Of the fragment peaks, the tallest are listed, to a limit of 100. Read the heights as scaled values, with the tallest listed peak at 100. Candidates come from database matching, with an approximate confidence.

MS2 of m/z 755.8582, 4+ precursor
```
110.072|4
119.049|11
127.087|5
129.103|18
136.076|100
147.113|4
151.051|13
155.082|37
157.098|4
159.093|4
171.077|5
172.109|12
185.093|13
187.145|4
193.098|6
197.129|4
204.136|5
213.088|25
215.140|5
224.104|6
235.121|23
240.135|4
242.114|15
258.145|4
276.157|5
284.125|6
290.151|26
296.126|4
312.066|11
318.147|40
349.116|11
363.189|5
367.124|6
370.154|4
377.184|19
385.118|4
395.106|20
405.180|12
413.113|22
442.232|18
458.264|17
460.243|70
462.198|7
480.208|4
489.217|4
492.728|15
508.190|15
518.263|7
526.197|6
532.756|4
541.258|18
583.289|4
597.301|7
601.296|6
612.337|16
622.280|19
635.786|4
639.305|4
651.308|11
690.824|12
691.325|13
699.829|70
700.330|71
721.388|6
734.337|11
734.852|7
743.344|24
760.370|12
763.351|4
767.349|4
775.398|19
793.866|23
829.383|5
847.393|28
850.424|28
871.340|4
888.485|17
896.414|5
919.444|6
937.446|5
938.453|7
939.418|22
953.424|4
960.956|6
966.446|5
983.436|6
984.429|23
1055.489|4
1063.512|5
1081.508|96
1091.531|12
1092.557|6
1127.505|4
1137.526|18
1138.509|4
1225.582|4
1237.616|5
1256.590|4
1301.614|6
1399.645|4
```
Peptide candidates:
1. C[+57.0215]GDTIKIESPGYLTSPGYPHSYHPSEK 99%
Mods: carbamidomethylation on C1
Share of listed intensity explained: 63%
Organism: Homo sapiens
Order taken from the database: C1-I5, K6-L13, G17-Y18
Interpreted peaks: 110.072 = Imm-H, 127.087 = internal-PG-CO, 129.103 = y1-H2O, 136.076 = Imm-Y, 147.113 = y1, 155.082 = internal-PG, 157.098 = internal-SP-CO, 185.093 = internal-SP, 187.145 = internal-TI-CO, 197.129 = internal-TI-H2O, 215.140 = internal-TI, 224.104 = internal-SPG-H2O, 235.121 = internal-PH, 242.114 = internal-SPG, 258.145 = y2-H2O, 276.157 = y2, 290.151 = y5-H2O++, 318.147 = internal-PGY, 363.189 = y3, 405.180 = internal-SPGY, 442.232 = y4-H2O, 458.264 = internal-DTIK, 460.243 = y4, 492.728 = y8++, 541.258 = y9++, 597.301 = y5, 622.280 = internal-PHSYH, 651.308 = y11++, 690.824 = y12-H2O++, 691.325 = y12-NH3++, 699.829 = y12++, 700.330 = y12++ isotope, 734.337 = y13-H2O++, 743.344 = y13++, 760.370 = y6, 793.866 = y14++, 829.383 = y7-H2O, 847.393 = y7, 966.446 = y8-H2O, 1063.512 = y9-H2O, 1081.508 = y9, 1237.616 = y22++

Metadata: In terms of species, the sample is from Homo sapiens. The protease used was trypsin. Fragmentation: HCD.